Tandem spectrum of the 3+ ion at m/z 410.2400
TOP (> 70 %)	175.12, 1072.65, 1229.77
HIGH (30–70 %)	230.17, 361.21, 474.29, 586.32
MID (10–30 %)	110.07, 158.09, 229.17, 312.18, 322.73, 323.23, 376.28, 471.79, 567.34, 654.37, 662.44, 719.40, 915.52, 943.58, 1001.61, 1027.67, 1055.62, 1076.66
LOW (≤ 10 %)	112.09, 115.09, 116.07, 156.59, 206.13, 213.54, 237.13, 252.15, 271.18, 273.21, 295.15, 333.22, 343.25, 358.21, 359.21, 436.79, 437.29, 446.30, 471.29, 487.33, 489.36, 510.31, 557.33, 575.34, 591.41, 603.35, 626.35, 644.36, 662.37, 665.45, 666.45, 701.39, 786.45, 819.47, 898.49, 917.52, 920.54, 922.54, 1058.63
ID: [TMT6plex]-MLTSGVVHR
Certainty: 99%
Modified residues: a TMT 6/10/11-plex tag on the N-terminus
Formula: C50[13C]4H94N15[15N]O14S
Monoisotopic mass: 1227.6961 Da
Backbone bonds with an ion: 8 of 8
Organism: Homo sapiens
Measured neutral mass: 1227.698 Da
Explained peaks: 175.12: y1 | 361.21: b1 | 230.17: cleaved tag | 474.29: b2 | 312.18: y2 | 110.07: immonium H | 719.40: b5 | 567.34: y5 | 158.09: y1-17 | 654.37: y6 | 295.15: y2-17 | 575.34: b3 | 333.22: a1 | 557.33: b3-18 | 112.09: immonium R-17 | 156.59: y2^2 | 510.31: y4 | 446.30: a2 | 701.39: b5-18 | 206.13: y3^2 | 662.37: b4 | 644.36: b4-18

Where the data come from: The biological source of the sample is Homo sapiens. Sample details: material: esophageal biopsy; multiplexed: Barrett's esophagus, paired adjacent normal and non-Barrett's control biopsies. enzyme=trypsin. The measurements were made on Q Exactive HF-X. Processing: isotope clusters collapsed and converted to charge 1; other peaks left as measured.